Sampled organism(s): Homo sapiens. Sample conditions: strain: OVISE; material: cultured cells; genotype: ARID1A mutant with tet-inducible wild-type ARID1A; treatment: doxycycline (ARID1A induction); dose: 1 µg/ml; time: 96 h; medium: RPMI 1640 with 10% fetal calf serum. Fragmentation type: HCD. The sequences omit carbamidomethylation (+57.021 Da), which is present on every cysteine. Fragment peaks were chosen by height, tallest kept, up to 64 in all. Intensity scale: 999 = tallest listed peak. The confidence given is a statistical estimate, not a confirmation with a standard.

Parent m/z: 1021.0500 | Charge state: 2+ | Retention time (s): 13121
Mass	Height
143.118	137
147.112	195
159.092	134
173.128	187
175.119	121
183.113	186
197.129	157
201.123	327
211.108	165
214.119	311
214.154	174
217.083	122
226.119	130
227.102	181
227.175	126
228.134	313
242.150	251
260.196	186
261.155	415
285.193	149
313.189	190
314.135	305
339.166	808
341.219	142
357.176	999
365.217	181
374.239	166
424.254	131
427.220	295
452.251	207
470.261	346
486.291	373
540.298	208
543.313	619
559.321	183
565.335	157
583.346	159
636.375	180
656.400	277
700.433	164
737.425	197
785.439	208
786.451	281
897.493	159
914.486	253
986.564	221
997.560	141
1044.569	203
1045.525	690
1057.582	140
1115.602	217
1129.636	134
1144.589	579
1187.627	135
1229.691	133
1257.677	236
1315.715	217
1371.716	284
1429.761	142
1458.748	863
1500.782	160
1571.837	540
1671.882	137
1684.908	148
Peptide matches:
* EVQILSNLVMEELGPELK (prob. 99%)
Modified residues: none
Formula: C90H153N21O30S
Theoretical neutral mass: 2040.0813 Da
Cleavages seen: 14 of 17
Protein match: Protein Niban 2 (NIBAN2, Q96TA1)
Position in protein: 233-250
Measured neutral mass: 2040.085 Da
Residues the ladder does not order: E1-Q3, P15-E16
Peaks accounted for:
147.112 → y1
201.123 → a2
211.108 → b2-H2O
214.154 → int QI-CO
227.102 → int PE
227.175 → int IL
228.134 → int VQ
242.150 → int QI
260.196 → y2
339.166 → b3-H2O
341.219 → int VQI
357.176 → b3
452.251 → b4-H2O
470.261 → b4
486.291 → y4
543.313 → y5
565.335 → b5-H2O
583.346 → b5
656.400 → y6
785.439 → y7
897.493 → b8
914.486 → y8
1045.525 → y9
1144.589 → y10
1257.677 → y11
1371.716 → y12
1458.748 → y13
1571.837 → y14
1684.908 → y15